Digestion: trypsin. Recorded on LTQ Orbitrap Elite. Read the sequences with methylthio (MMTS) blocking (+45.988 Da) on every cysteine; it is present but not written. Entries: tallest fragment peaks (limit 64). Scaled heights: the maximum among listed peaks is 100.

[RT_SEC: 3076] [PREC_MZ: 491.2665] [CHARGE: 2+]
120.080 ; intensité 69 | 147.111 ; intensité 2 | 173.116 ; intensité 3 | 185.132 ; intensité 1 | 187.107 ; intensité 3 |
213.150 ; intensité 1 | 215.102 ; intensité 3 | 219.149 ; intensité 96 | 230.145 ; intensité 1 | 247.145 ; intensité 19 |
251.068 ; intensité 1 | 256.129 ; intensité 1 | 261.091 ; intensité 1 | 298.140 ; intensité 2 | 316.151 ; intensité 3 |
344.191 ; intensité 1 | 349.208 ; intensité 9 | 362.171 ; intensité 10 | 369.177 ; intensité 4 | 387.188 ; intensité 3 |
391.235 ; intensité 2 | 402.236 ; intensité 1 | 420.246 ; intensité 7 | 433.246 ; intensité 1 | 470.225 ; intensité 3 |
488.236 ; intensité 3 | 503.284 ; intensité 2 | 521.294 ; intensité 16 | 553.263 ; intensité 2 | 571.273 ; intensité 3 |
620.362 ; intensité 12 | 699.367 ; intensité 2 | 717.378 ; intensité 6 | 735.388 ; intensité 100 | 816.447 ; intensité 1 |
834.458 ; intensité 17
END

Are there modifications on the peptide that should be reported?
No, there is none to report.

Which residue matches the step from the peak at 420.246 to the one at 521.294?
With a residue mass of 101.048, threonine (T) matches the gap of 101.048.

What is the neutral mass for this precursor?
Applying (m/z − 1.00728) × 2 yields 980.518 Da.

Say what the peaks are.
147.11  y_1
349.21  y_3
420.25  y_4
521.29  y_5
620.36  y_6
735.39  y_7
834.46  y_8
247.15  b_2
362.17  b_3
402.24  y_4-H2O
503.28  y_5-H2O
717.38  y_7-H2O
816.45  y_8-H2O
219.15  a_2
187.11  internal VD-CO
215.10  internal VD
298.14  internal DVT-H2O
316.15  internal DVT
387.19  internal DVTA
120.08  Imm-F

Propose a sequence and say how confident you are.
FVDVTATTK
How sure: very strong

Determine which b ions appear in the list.
b2 and b3.

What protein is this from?
Alarmin release inhibitor (ARI, A0A3P7XL18), residues 224 to 232; it is shared, with other genes numbering 1.